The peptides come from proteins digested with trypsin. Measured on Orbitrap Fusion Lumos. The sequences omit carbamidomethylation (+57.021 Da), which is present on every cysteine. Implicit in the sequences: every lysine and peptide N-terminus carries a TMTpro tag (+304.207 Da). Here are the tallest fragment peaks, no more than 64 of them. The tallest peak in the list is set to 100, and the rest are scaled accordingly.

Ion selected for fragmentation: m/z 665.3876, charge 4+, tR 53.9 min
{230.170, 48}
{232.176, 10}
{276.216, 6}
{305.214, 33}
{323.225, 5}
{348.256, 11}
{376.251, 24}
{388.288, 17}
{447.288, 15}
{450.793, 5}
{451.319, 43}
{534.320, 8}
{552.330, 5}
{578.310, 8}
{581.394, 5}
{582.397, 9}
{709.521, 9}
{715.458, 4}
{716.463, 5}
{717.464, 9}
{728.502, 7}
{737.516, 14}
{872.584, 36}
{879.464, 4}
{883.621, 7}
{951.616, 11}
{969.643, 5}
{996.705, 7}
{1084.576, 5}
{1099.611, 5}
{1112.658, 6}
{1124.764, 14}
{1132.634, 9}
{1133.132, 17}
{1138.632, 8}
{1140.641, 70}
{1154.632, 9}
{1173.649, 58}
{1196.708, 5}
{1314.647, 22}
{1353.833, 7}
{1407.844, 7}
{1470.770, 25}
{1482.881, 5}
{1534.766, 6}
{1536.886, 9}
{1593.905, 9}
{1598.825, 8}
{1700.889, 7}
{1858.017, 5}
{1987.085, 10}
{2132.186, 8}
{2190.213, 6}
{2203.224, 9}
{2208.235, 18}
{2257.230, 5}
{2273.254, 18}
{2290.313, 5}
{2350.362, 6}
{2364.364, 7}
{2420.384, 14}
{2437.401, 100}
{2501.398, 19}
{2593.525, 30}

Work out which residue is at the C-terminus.
Lysine, i.e. K.

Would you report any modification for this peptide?
Yes. Modification entry: oxidation on M3.

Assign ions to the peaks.
451.319 y(1)
883.621 y(2)
996.705 y(3)
1124.764 y(4)
1353.833 y(6)
1482.881 y(7)
737.516 b(1)
450.793 b(2)²⁺
1534.766 b(7)
1593.905 y(8)-H2O
1858.017 y(10)-CH4SO
1112.658 b(4)-CH4SO
1470.770 b(7)-CH4SO
1598.825 b(8)-CH4SO
2190.213 b(10)-H2O
709.521 a(1)
872.584 a(2)
305.214 intact tag

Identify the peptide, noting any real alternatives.
  KYM[Oxidation]EENDQLKK: 0.99

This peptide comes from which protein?
B-cell receptor-associated protein 31 (Bcap31, Q61335), residues 149 to 159.

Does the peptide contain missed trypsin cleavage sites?
2 missed: after K1 and K10.

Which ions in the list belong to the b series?
b1, b2 and b7.

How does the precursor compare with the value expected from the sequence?
The error is +0.3 ppm relative to the theoretical m/z of 665.3874.